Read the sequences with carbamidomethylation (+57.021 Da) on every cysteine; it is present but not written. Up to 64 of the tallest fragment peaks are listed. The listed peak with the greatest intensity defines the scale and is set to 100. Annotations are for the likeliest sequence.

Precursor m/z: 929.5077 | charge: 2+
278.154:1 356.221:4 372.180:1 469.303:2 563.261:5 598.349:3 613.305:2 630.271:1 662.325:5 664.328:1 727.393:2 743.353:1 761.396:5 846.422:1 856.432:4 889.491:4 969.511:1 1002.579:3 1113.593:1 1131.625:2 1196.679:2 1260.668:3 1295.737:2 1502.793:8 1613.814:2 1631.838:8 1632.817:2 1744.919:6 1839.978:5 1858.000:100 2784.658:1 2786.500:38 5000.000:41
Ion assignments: [(278.154, "y(2) +MK"), (563.261, "y(5) +GNN"), (662.325, "y(6) +V"), (761.396, "y(7) +V"), (889.491, "y(8) +K"), (1002.579, "y(9) +L"), (1131.625, "y(10) +E"), (1260.668, "y(11) +E"), (1502.793, "y(13) +LE"), (1631.838, "y(14) +E"), (1744.919, "y(15) +L"), (356.221, "b(3) +ILE"), (469.303, "b(4) +L"), (598.349, "b(5) +E"), (727.393, "b(6) +E"), (856.432, "b(7) +E"), (969.511, "b(8) +L"), (1196.679, "b(10) +KV"), (1295.737, "b(11) +V"), (1113.593, "y(10)-H2O"), (1613.814, "y(14)-H2O"), (1858.000, "precursor"), (372.180, "internal-ELE")]
Candidate peptides: {"ILELEEELKVVGNNMK": "99%"}
Molecular formula: C81H140N20O27S
Calculated monoisotopic mass: 1856.9918 Da
Precursor error: +4.9 ppm
Explained intensity: 65%
Bond coverage: 12 of 15
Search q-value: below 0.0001
Precursor neutral mass: 1857.001 Da
Residues whose order the peaks leave open: G12-N14, M15-K16

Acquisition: The sample originates from Adineta vaga. Sample details: material: whole animal soluble protein extract. Peptides were generated by digestion with trypsin. Source instrument: timsTOF Pro.